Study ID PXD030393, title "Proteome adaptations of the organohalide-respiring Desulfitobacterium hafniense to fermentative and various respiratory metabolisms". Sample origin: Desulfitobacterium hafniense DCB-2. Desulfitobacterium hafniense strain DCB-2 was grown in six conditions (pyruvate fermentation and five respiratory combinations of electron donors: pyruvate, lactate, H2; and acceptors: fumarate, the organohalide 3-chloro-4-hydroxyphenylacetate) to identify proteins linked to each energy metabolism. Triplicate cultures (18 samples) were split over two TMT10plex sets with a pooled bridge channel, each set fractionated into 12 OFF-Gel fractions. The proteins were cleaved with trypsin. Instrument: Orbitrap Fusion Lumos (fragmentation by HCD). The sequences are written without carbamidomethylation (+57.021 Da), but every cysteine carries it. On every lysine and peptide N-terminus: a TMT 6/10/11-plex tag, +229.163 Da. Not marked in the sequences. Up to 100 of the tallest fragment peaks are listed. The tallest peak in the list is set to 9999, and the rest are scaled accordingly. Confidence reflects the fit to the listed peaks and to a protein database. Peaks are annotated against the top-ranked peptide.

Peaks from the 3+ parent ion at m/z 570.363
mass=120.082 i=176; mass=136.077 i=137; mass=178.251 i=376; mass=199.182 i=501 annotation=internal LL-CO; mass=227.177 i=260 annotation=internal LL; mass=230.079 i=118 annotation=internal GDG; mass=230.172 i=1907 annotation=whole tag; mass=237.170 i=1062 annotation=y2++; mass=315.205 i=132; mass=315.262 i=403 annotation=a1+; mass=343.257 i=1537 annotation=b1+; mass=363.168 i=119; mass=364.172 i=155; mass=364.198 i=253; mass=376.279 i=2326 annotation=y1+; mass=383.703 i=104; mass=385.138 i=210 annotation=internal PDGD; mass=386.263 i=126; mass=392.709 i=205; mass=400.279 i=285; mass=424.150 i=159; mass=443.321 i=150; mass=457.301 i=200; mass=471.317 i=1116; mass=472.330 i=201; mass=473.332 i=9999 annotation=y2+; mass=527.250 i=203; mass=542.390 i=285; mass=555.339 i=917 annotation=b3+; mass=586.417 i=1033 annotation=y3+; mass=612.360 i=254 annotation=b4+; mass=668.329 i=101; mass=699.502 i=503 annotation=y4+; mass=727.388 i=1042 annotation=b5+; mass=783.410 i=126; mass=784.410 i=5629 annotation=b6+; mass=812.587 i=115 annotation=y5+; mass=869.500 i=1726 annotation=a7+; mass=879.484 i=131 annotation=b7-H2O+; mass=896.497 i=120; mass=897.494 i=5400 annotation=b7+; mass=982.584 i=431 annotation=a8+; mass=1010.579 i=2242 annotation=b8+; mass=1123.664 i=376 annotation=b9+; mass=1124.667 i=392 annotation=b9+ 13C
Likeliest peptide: LPDGDGLLLLPK
Confidence: more likely than not
Other candidates: LPDGDGLILLPK (less likely)
Mass alone cannot separate the I and L versions.